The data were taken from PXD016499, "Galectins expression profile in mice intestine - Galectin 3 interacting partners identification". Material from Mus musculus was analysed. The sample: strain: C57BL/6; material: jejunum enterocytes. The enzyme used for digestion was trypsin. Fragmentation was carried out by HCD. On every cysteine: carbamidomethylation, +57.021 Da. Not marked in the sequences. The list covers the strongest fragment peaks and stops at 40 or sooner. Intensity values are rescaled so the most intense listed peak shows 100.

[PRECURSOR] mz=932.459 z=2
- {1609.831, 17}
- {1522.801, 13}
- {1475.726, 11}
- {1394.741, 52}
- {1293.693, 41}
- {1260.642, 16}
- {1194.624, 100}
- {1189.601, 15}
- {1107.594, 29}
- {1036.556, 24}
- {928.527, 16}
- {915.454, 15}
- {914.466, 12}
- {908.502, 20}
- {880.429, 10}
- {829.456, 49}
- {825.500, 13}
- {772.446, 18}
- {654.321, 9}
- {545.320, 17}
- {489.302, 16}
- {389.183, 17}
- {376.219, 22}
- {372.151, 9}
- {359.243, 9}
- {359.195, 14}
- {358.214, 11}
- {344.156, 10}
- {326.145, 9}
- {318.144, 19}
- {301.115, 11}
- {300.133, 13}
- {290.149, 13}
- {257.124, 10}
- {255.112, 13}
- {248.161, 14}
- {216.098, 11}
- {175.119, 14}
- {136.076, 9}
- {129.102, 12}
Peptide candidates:
- [+42.0106]-QFASQANM[+15.9949]VGPWIQTK, probability 0.70
Observed mass: 1862.903 Da
Fragment matches: 129.102 -> y1-H2O+, 248.161 -> y2+, 290.149 -> a2+, 300.133 -> b2-H2O+, 301.115 -> b2-NH3+, 318.144 -> b2+, 358.214 -> y3-H2O+, 359.195 -> y3-NH3+, 372.151 -> b3-NH3+, 376.219 -> y3+, 389.183 -> b3+, 489.302 -> y4+, 829.456 -> y7+, 928.527 -> y8+, 1189.601 -> y10+, 1260.642 -> y11+, 1475.726 -> y13+